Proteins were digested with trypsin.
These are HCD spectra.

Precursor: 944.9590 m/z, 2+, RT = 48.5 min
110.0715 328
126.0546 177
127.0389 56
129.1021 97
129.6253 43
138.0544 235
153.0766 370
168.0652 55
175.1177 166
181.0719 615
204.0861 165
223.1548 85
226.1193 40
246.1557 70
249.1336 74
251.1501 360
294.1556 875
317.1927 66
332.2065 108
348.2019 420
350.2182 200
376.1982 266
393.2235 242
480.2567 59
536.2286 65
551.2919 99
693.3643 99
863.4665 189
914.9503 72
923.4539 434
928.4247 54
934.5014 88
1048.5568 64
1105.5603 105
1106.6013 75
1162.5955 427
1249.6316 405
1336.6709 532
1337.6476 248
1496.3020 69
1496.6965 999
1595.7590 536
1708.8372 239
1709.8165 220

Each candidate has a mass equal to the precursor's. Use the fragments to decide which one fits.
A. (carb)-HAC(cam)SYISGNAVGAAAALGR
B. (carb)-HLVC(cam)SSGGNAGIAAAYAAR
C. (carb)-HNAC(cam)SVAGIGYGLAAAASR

Option B.

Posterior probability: 99%
Labelled peaks:
immonium H: 110.0715
a1: 153.0766
y1: 175.1177
b1: 181.0719
y2: 246.1557
b2: 294.1556
y3: 317.1927
b3: 393.2235
y4: 480.2567
y5: 551.2919
y7: 693.3643
y9: 863.4665
y10: 934.5014
y11: 1048.5568
y12: 1105.5603
y13: 1162.5955
y14: 1249.6316
y15: 1336.6709
y16: 1496.6965
y17: 1595.7590
y18: 1708.8372